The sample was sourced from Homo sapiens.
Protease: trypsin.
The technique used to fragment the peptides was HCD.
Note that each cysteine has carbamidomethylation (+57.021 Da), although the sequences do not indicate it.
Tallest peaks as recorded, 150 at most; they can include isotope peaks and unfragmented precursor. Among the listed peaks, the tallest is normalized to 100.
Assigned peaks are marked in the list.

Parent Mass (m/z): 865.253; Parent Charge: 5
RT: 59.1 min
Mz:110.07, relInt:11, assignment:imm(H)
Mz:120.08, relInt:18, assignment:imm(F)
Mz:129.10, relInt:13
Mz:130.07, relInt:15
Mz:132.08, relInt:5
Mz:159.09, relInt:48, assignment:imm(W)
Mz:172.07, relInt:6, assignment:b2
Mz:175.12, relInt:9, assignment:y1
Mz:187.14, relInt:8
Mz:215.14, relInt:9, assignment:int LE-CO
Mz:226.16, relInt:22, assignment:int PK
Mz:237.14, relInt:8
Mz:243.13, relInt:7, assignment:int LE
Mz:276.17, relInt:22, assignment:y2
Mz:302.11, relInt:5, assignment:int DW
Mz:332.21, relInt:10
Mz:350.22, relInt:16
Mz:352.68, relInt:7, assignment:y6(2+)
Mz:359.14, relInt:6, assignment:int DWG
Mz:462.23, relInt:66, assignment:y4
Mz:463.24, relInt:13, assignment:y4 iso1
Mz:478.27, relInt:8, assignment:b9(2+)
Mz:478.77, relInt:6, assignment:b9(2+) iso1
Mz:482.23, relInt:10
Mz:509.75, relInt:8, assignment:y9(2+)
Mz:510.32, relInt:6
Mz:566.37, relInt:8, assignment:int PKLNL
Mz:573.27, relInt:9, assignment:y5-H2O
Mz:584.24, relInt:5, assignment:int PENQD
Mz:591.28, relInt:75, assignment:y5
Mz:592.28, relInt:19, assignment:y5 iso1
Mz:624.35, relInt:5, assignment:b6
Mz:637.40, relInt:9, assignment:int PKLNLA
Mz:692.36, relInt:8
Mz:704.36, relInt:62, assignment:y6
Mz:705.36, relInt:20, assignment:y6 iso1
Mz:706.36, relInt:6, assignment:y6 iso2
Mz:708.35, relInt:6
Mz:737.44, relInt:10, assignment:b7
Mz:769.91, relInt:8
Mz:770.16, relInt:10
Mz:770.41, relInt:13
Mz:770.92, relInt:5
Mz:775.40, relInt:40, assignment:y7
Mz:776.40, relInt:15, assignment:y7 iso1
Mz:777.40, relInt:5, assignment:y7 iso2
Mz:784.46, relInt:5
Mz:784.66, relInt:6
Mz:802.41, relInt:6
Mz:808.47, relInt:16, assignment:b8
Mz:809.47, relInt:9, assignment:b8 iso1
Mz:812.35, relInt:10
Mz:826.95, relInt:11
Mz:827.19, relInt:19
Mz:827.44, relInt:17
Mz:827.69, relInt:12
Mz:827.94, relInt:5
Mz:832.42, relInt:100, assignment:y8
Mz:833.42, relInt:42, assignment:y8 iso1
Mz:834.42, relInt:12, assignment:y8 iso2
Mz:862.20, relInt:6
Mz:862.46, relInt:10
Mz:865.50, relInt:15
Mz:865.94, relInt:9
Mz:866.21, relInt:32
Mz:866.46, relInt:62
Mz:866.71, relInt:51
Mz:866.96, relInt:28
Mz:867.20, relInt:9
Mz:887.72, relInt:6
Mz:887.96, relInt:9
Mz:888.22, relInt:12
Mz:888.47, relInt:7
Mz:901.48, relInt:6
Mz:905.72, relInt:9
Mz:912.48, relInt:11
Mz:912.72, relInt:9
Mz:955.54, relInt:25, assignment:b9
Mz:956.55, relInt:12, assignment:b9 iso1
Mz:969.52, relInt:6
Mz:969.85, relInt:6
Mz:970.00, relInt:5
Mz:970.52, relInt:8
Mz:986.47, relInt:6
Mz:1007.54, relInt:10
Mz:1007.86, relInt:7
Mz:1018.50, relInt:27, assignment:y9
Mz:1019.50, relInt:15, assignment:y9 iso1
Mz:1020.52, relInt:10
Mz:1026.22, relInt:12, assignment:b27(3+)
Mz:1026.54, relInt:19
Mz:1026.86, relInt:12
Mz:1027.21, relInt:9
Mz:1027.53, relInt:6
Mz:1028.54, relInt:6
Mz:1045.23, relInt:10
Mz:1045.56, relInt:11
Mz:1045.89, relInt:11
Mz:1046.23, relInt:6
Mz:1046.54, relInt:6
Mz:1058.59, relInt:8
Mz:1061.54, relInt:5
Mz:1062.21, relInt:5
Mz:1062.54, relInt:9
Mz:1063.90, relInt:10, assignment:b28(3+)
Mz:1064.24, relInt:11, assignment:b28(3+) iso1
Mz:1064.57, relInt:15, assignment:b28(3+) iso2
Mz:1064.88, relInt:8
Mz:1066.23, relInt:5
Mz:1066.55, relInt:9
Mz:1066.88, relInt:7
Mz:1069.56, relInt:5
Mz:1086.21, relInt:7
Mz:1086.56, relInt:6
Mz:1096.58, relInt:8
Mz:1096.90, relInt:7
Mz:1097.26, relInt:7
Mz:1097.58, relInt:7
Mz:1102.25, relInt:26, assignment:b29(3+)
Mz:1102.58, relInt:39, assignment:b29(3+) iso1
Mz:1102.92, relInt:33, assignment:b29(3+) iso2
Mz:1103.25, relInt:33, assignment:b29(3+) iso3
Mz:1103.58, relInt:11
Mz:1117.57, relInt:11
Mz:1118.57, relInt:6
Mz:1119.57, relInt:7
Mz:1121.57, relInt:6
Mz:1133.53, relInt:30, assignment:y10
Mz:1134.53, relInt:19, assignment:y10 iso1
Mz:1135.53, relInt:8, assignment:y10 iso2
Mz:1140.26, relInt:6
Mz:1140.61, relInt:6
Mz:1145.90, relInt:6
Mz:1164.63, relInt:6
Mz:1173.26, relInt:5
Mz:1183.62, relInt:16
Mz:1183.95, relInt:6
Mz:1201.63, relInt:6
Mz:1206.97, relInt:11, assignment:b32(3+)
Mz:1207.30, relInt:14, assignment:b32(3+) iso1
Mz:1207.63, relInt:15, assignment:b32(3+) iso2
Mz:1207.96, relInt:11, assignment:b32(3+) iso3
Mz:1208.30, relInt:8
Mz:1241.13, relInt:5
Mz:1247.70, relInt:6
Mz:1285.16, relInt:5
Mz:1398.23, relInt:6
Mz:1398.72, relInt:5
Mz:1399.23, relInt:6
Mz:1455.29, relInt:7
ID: GNPKLNLAFIANLFNRYPALHKPENQDIDWGALEGETR
Match probability: 90%
Modified residues: none; Monoisotopic mass: 4321.2032 Da; Matched intensity: 54%; Bond coverage: 15 of 37; Organism: Homo sapiens; Order not fixed by the main ion series: G1-N2, P3-N6, I10-D27, G35-E36